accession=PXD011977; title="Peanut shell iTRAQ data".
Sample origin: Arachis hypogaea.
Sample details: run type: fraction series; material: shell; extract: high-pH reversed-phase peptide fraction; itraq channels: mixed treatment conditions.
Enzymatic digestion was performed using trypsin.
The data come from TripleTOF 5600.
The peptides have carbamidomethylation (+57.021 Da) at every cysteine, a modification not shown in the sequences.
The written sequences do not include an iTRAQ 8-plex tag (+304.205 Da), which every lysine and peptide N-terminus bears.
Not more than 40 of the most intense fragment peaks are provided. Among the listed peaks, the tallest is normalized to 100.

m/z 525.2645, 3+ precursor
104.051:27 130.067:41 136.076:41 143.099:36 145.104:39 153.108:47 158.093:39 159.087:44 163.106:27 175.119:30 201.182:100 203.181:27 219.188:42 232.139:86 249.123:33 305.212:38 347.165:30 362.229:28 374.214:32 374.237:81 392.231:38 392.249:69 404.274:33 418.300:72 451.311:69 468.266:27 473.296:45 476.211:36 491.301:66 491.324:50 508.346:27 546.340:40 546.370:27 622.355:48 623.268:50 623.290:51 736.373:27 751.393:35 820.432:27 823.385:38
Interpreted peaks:
mz,ion
175.119,y1
232.139,y2
347.165,y3
476.211,y4
623.268,y5
736.373,y6
823.385,y7
392.249,b1
622.355,b3
751.393,b4
158.093,y1-NH3
473.296,b2-H2O
820.432,b5-H2O
104.051,Imm-M
305.212,intact tag
Putative peptide: SVMESLFEDGR, confident
Modified residues: only the fixed ones
Intensity explained: 36%
Bond coverage: 9 of 10
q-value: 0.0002
Protein match: Pentatricopeptide repeat-containing protein (Ahy_B09g096424, A0A444XKH5)
Location: 581-591
Taxon: Arachis hypogaea
Precursor neutral mass: 1572.772 Da
Order taken from the database: V2-M3